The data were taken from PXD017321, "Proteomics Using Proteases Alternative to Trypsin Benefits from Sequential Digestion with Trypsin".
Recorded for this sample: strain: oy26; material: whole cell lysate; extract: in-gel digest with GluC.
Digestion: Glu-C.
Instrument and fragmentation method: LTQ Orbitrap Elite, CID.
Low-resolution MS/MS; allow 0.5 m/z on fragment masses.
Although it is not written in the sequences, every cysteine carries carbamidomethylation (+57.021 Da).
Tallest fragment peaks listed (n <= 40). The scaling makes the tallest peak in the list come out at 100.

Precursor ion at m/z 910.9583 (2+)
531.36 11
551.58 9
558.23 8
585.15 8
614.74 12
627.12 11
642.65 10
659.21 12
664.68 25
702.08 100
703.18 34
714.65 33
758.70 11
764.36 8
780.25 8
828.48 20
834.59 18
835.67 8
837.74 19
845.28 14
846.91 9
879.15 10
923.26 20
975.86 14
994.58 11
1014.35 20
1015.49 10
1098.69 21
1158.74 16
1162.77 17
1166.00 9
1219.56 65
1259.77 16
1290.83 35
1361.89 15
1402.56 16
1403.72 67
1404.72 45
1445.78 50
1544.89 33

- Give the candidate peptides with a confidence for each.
  VVNFAAGPAAM(+15.99)ITSVVEE (prob. 99%)

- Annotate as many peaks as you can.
    1219.56 y12
  1445.78 b15
  1290.83 y13
  1544.89 b16
  1162.77 y11
  1259.77 b13
  1158.74 b12
  1361.89 y14
  659.21 b7
  994.58 y9
  531.36 b5
  585.15 b6-NH3

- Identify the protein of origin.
  Putative phosphoserine aminotransferase (SPAC1F12.07, Q10349), residues 7 to 24.

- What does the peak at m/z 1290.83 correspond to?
  For m/z 1290.83, the assignment is y13: the last 13 residues (AGPAAMITSVVEE), charge 1+.

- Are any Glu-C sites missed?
  Missed cleavages: 1; C-terminal to E17.

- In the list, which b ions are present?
  b5, b7, b12, b13, b15 and b16.